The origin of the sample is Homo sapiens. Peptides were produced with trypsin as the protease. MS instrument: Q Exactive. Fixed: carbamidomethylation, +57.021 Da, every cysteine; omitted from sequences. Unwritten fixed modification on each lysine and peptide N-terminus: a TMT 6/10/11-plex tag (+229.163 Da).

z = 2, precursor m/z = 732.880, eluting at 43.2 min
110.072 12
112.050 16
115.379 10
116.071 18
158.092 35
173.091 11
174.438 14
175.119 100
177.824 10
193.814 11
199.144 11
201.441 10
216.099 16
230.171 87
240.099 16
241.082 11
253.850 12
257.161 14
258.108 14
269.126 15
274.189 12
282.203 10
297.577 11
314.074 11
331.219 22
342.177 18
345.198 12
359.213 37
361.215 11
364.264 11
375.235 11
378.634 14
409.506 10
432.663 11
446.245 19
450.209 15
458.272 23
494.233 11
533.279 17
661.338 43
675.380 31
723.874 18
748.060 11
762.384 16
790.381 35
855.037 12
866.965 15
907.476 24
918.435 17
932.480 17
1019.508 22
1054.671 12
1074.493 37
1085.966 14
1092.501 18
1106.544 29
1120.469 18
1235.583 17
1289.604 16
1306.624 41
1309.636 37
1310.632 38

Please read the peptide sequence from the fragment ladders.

Since the precursor at m/z 732.880 has charge 2+, its neutral mass is 1463.745 Da.

y series read C-terminus first; origin at water plus a proton (19.018):
y1 175.119: +156.101 = R
y2 274.189: +99.070 = V
y? 675.380: +401.191 = an unread stretch
y? 932.480: +257.100 = a gap that fits A + W, or C(+57.02) + P, or E + Q (order open)
y? 1019.508: +87.028 = S
y? 1106.544: +87.036 = S
From the end of the y ladder to the whole peptide (MH+): 358.21 = E with the terminal +229.16

The b ions, taken from the N-terminus, build up from a proton (1.007):
b1 359.213: +358.206 = E with the terminal +229.16
b2 446.245: +87.032 = S
b3 533.279: +87.034 = S
b4 661.338: +128.059 = Q
b5 790.381: +129.043 = E
b6 918.435: +128.054 = Q
b8 1092.501: +174.066 = tentatively S + S
Interval from the last b ion to the full peptide (MH+ less H2O): 354.24 = an unread stretch

The complement of y 274.189 lies 99.07 from b 1092.501: V

Putting the steps together: ESSQEQ[gap 174.066]VVR. This is not a full sequence.

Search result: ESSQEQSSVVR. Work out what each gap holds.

- SS: calculated 174.064, observed 174.066
Calculated mass 1463.742 Da; observed 1463.745 Da.

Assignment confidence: confident, 99%
Ions assigned:
y1 +R: 175.119
y2 +V: 274.189
y6: 675.380
y8 +QE: 932.480
y9 +S: 1019.508
y10 +S: 1106.544
b1 +E: 359.213
b2 +S: 446.245
b3 +S: 533.279
b4 +Q: 661.338
b5 +E: 790.381
b6 +Q: 918.435
b8 +SS: 1092.501
y1-NH3: 158.092
y2-NH3: 257.161
b8-H2O: 1074.493
a1: 331.219
a5: 762.384
precursor-H2O++: 723.874
internal VV: 199.144
internal SQ: 216.099
internal QE-H2O: 240.099
internal QE: 258.108
tag ion: 230.171